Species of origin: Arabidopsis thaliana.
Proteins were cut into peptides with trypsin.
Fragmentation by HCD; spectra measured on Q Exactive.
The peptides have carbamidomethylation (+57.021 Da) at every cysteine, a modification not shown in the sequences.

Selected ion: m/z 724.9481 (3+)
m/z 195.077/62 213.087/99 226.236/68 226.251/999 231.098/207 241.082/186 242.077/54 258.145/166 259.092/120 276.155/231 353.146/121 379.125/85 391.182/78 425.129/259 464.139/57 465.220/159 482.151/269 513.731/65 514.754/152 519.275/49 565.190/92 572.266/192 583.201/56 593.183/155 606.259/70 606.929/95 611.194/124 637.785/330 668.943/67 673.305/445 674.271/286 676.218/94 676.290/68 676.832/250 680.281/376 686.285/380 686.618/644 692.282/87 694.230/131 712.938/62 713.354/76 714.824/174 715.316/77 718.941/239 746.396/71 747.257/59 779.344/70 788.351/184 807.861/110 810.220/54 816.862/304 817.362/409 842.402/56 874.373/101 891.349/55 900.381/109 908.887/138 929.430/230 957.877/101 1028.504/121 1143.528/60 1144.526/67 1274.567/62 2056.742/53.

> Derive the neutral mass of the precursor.
2171.822 Da. Working: subtract the proton mass 1.00728 from the m/z, then multiply by 3.

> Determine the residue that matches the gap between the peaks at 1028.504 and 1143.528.
The spacing comes out at 115.024. That corresponds to aspartate (D), residue mass 115.027.

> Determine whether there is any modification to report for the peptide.
Yes. To report: phosphorylation on S3.

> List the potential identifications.
EES(ph)DGETAMDVSEGHKDEK - strong

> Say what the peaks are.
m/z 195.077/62[unknown] 213.087/99[unknown] 226.236/68[unknown] 226.251/999[unknown] 231.098/207[a2] 241.082/186[b2-H2O] 242.077/54[unknown] 258.145/166[y2-H2O] 259.092/120[b2] 276.155/231[y2] 353.146/121[unknown] 379.125/85[unknown] 391.182/78[y3] 425.129/259[unknown] 464.139/57[unknown] 465.220/159[y8^2] 482.151/269[unknown] 513.731/65[unknown] 514.754/152[y9^2] 519.275/49[y4] 565.190/92[unknown] 572.266/192[y10^2] 583.201/56[unknown] 593.183/155[unknown] 606.259/70[unknown] 606.929/95[unknown] 611.194/124[unknown] 637.785/330[y11^2] 668.943/67[unknown] 673.305/445[y12^2] 674.271/286[unknown] 676.218/94[unknown] 676.290/68[unknown] 676.832/250[unknown] 680.281/376[unknown] 686.285/380[unknown] 686.618/644[unknown] 692.282/87[precursor-H3PO4^3] 694.230/131[unknown] 712.938/62[unknown] 713.354/76[y6] 714.824/174[y13-H2O^2] 715.316/77[y13-NH3^2] 718.941/239[precursor-H2O^3] 746.396/71[unknown] 747.257/59[unknown] 779.344/70[y14-H2O^2] 788.351/184[y14^2] 807.861/110[y15-H2O^2] 810.220/54[b7-H2O] 816.862/304[y15^2] 817.362/409[y15^2 M+1] 842.402/56[y7] 874.373/101[y16^2] 891.349/55[unknown] 900.381/109[unknown] 908.887/138[y17-H3PO4^2] 929.430/230[y8] 957.877/101[y17^2] 1028.504/121[y9] 1143.528/60[y10] 1144.526/67[y10 M+1] 1274.567/62[y11] 2056.742/53[unknown].

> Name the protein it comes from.
Pre-mRNA-processing protein 40A (PRP40A, B6EUA9), residues 856 to 874 (shared; other genes: 2).

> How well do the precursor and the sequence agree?
Error +1.0 ppm vs. calculated m/z 724.9473.

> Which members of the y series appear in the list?
y2, y3, y4, y6, y7, y8, y9, y10, y11, y12, y14, y15, y16 and y17.

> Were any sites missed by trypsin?
Missed cleavage count: 1; located after K16.